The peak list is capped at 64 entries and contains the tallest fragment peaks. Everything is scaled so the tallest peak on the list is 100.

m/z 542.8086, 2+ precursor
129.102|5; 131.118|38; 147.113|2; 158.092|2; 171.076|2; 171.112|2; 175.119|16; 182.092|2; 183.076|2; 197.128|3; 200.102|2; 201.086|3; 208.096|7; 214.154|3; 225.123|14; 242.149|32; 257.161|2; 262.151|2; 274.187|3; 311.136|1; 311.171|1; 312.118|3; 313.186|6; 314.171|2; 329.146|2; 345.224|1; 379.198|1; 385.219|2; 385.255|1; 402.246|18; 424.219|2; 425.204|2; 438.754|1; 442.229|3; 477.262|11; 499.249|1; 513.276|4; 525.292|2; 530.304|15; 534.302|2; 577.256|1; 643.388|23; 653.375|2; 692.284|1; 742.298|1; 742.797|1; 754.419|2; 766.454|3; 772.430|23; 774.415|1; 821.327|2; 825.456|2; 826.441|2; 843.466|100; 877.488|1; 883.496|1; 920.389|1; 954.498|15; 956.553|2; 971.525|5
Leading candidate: LQAELQGAVR
Est. probability: 99%
Modifications: none
Calculated mass: 1083.6037 Da
Bond coverage: 9 of 9
Neutral mass: 1083.603 Da
Residues the ladder does not order: none
Annotated peaks: [(158.092, "y_1-NH3"), (171.112, "internal AV"), (175.119, "y_1"), (183.076, "internal AE-H2O"), (200.102, "internal QA"), (201.086, "internal AE"), (214.154, "a_2"), (225.123, "b_2-NH3"), (242.149, "b_2"), (257.161, "y_2-NH3"), (274.187, "y_2"), (311.136, "internal QAE-H2O"), (313.186, "b_3"), (314.171, "internal AEL"), (329.146, "internal QAE"), (345.224, "y_3"), (385.219, "y_4-NH3"), (402.246, "y_4"), (424.219, "b_4-H2O"), (425.204, "b_4-NH3"), (442.229, "b_4"), (477.262, "y_9-H2O(2+)"), (513.276, "y_5-NH3"), (530.304, "y_5"), (643.388, "y_6"), (754.419, "y_7-H2O"), (772.430, "y_7"), (825.456, "y_8-H2O"), (826.441, "y_8-NH3"), (843.466, "y_8"), (954.498, "y_9-NH3"), (971.525, "y_9")]

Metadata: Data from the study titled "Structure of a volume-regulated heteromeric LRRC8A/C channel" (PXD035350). Organisms in this study: Homo sapiens and Mus musculus. Protein digestion was performed with trypsin. Measurements were performed with Orbitrap Exploris 480 as the instrument.